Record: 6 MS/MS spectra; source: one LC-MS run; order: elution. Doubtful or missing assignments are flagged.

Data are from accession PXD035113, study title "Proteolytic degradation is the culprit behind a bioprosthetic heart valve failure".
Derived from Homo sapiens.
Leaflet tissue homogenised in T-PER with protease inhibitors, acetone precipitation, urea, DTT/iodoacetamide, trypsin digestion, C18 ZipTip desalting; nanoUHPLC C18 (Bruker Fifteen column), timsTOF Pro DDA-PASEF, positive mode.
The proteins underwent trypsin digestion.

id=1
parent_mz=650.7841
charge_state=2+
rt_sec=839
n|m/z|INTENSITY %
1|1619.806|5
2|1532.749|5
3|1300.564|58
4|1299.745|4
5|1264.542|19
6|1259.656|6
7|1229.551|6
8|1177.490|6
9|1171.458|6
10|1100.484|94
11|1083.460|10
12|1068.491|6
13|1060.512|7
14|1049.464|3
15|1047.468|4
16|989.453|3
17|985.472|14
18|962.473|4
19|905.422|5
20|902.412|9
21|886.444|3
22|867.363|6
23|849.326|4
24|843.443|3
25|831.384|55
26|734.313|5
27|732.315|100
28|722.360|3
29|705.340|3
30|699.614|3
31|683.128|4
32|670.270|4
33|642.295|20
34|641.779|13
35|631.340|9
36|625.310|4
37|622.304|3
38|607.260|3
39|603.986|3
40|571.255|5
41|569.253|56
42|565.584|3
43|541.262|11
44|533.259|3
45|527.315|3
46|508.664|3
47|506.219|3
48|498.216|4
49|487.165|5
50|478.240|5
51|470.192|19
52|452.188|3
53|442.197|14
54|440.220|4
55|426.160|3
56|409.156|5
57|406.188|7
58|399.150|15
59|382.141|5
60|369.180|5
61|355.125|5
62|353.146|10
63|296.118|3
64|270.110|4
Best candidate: AEDT[-18.0106]AVYYC[+57.0215]AR, 85%
Modified residues: dehydration on T4 and carbamidomethylation on C9
Elemental formula: C56H81N15O19S
Fragment assignments:
406.188: y3
831.384: y6
902.412: y7
985.472: y8
1100.484: y9
399.150: b4
470.192: b5
569.253: b6
732.315: b7
1083.460: y9-NH3
442.197: a5
541.262: a6
641.779: parent-H2O++
1300.564: parent
270.110: internal-DT[-18.0106]A
369.180: internal-DT[-18.0106]AV
487.165: internal-YYC[+57.0215]

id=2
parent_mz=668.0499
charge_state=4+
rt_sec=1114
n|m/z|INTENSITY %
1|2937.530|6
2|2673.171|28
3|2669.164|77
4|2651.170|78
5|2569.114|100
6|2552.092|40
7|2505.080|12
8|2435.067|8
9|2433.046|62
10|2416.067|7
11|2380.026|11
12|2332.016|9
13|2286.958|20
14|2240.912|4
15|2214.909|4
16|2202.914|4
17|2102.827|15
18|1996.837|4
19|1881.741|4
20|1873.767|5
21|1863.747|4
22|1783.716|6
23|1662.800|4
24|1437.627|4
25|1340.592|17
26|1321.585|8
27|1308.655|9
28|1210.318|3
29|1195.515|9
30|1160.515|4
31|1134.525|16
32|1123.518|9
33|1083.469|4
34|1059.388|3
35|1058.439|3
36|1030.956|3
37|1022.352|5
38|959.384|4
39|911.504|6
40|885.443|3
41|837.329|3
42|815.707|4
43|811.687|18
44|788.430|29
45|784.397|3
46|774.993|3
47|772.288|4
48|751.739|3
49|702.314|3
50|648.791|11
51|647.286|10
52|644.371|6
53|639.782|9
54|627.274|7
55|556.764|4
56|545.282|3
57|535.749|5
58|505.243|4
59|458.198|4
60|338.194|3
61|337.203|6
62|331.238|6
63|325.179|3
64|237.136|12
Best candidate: VHKEC[+57.0215]C[+57.0215]H[+57.0215]GDLLEC[+57.0215]ADDRADLAK, 15%; alternatively VHK[+57.0215]EC[+57.0215]C[+57.0215]HGDLLEC[+57.0215]ADDRADLAK, 5%; alternatively VHKEC[+57.0215]C[+57.0215]HGD[+57.0215]LLEC[+57.0215]ADDRADLAK, 5%; alternatively VHKE[+57.0215]C[+57.0215]C[+57.0215]HGDLLEC[+57.0215]ADDRADLAK, 5%
The fragments leave the site open.
Fragment assignments for the leading candidate:
331.238: y3
337.203: y6++
788.430: y7
1134.525: y10
2433.046: y20
811.687: y20+++
237.136: b2
647.286: b10++
1881.741: b15
885.443: y8-H2O
2286.958: y19-H2O
2416.067: y20-NH3
2552.092: y21-H2O
1863.747: b15-H2O
2505.080: b21-H2O
458.198: internal-ADDR

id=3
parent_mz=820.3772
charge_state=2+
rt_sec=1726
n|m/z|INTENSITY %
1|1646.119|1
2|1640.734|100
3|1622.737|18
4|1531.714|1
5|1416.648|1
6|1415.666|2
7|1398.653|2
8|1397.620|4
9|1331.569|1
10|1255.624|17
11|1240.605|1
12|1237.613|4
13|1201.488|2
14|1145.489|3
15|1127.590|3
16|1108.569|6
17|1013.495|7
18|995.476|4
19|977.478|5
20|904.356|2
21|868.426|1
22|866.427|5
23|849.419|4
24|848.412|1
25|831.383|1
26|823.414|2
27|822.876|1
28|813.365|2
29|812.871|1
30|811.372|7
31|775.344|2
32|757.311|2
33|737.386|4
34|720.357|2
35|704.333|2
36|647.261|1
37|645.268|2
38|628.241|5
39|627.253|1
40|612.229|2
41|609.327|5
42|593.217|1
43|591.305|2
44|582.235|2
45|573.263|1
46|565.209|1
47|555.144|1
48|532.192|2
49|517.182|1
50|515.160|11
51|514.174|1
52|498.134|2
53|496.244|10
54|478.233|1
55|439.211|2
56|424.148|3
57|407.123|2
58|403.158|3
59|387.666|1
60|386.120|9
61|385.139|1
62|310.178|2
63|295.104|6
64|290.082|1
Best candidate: unassigned

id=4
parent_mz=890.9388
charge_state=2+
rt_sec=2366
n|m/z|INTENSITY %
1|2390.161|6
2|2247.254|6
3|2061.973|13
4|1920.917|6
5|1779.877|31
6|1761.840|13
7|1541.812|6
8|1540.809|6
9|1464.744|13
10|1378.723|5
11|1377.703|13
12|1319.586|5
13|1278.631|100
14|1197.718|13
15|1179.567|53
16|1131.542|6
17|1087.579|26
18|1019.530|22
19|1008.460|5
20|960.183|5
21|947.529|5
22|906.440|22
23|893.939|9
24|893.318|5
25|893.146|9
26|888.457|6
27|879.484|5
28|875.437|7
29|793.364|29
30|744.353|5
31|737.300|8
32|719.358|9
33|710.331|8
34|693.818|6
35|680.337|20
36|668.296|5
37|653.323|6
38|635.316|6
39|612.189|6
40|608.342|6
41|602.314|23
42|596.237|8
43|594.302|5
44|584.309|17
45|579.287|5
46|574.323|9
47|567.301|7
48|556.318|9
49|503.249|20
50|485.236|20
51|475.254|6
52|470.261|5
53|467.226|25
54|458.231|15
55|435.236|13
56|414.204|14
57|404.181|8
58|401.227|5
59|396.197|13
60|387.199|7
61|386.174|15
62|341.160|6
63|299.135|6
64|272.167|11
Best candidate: SGTASVVC[+57.0215]LLN[-17.0265]NFYPR, 35%; alternatively SGTASVVC[+57.0215]LLNN[-17.0265]FYPR, 35%
The fragments leave the site open.
Fragment assignments for the leading candidate:
272.167: y2
435.236: y3
793.364: y6
906.440: y7
1019.530: y8
1179.567: y9
1278.631: y10
1377.703: y11
1464.744: y12
404.181: b5
503.249: b6
602.314: b7
875.437: b9
299.135: b4-H2O
386.174: b5-H2O
485.236: b6-H2O
584.309: b7-H2O
475.254: a6
574.323: a7

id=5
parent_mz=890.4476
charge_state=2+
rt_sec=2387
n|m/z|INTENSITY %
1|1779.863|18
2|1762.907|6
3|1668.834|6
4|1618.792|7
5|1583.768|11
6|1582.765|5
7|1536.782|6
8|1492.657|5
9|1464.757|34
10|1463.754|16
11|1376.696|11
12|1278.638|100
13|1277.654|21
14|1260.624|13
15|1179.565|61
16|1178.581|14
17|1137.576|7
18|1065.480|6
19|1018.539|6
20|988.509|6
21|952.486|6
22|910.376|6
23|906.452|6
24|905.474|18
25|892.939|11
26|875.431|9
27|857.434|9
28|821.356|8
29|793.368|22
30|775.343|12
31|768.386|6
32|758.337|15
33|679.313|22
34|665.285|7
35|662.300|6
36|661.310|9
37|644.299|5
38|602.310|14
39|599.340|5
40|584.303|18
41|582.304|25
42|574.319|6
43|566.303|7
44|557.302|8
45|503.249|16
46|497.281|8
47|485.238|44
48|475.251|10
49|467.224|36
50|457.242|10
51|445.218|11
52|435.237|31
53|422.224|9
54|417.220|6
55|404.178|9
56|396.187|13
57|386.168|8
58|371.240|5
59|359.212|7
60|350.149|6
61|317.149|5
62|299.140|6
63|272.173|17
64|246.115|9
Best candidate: none found

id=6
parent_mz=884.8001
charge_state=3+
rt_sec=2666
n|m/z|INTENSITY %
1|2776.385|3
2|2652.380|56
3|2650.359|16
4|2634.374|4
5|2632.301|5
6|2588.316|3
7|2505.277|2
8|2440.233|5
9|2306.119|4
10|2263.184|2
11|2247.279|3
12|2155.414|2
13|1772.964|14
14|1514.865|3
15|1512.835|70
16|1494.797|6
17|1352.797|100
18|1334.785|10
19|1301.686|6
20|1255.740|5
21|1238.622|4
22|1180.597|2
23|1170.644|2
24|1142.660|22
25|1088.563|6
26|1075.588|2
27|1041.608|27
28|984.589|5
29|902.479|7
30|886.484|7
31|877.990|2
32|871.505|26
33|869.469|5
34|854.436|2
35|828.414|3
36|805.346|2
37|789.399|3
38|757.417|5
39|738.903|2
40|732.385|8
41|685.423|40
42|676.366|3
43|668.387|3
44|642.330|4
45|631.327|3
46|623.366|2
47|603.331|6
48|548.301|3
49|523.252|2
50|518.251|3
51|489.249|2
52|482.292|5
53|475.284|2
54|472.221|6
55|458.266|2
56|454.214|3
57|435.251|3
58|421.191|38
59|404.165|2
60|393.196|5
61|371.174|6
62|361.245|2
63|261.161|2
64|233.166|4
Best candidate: VIH[+57.0215]DNFGIVEGLMTTVHAITATQK, 20%; alternatively VIHD[+57.0215]NFGIVEGLMTTVHAITATQK, 10%; alternatively VIHDNFGIVE[+57.0215]GLMTTVHAITATQK, 5%; alternatively [+57.0215]-VIHDNFGIVEGLMTTVHAITATQK, 5%
The fragments leave the site open.
Fragment assignments for the leading candidate:
548.301: y5
869.469: y8
435.251: y8++
1170.644: y11
1301.686: y12
2440.233: y22
1238.622: b11
676.366: b12++
642.330: y12-H2O++
1180.597: b22-H2O++
2652.380: parent